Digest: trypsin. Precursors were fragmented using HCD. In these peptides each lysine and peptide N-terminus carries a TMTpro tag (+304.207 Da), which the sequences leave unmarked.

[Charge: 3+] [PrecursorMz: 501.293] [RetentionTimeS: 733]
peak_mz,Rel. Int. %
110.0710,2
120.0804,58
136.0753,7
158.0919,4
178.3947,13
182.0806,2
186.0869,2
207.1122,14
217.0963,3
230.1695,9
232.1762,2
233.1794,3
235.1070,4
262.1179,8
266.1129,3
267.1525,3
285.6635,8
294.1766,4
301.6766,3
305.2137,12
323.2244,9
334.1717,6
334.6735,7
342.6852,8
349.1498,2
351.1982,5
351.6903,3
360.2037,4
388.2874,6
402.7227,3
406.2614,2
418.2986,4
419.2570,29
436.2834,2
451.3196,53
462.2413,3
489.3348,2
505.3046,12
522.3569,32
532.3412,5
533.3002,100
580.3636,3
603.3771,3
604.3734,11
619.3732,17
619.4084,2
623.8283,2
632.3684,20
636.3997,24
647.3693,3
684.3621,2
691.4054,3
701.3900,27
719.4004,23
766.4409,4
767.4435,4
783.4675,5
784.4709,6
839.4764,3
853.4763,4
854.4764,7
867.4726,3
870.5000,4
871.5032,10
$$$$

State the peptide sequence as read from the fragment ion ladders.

The precursor's neutral mass is 1500.857 Da, given m/z 501.293 and charge 3+.

y series from the C-terminal end, starting value H2O + H+ (19.018):
y1 451.3196: +432.3018 = K(+304.21)
y2 522.3569: +71.0373 = A
y3 636.3997: +114.0428 = N
y4 783.4675: +147.0678 = F
y5 870.5000: +87.0325 = S
Subtract the last y ion from the whole peptide (MH+): 631.36 = a gap, not read here

b-ion series, N-terminus onward, starting at 1.007 (a proton):
b1 419.2570: +418.2497 = N with the terminal +304.21
b2 533.3002: +114.0432 = N
b3 632.3684: +99.0682 = V
b4 719.4004: +87.0320 = S

The spectrum is assigned to NNVSFNAK, calculated mass 1500.855 Da.

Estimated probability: 0.99
Peak labels:
451.32,y1 +K
522.36,y2 +A
636.40,y3 +N
783.47,y4 +F
870.50,y5 +S
419.26,b1 +N
533.30,b2 +N
632.37,b3 +V
719.40,b4 +S
619.37,y3-NH3
766.44,y4-NH3
853.48,y5-NH3
701.39,b4-H2O
505.30,a2
604.37,a3
691.41,a4
158.09,int NA-CO
186.09,int NA
207.11,int SF-CO
217.10,int SF-H2O
235.11,int SF
262.12,int FN
349.15,int SFN
120.08,immonium F
305.21,tag ion